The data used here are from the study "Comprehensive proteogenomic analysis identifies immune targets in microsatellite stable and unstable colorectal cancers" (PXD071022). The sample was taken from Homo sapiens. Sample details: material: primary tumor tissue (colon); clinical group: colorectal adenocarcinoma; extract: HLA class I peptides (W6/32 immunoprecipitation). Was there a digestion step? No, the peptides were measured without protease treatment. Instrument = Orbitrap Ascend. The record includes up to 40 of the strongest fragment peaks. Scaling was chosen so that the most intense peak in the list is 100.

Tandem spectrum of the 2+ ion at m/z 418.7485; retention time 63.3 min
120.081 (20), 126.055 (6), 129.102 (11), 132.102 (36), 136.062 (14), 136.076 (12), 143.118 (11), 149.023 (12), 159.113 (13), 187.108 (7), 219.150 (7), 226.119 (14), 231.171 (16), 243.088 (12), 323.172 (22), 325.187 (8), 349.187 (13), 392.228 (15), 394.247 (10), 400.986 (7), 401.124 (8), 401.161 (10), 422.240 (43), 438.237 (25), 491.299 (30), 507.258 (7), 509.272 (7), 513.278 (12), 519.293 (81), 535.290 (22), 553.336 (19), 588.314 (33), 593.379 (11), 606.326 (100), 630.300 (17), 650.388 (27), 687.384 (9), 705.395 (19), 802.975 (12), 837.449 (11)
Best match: VSPPPGAVL
Confidence in the match: 0.99
Modified residues: none; Calculated mass: 835.4804 Da; Precursor mass error: +2.5 ppm; Protein: Probable E3 ubiquitin-protein ligase HECTD4 (HECTD4, Q9Y4D8); Protein positions: 2677-2685; Observed mass: 835.482 Da; Order not shown by the fragments: V1-S2, P4-G6
Ions assigned: 132.102 y1, 159.113 a2, 187.108 b2, 226.119 int(PGA), 231.171 y2, 323.172 int(PPGA), 325.187 int(PGAV), 349.187 int(PPPG), 422.240 int(PPGAV), 519.293 int(PPPGAV), 535.290 b6, 553.336 y6, 588.314 b7-18, 606.326 b7, 650.388 y7, 687.384 b8-18, 705.395 b8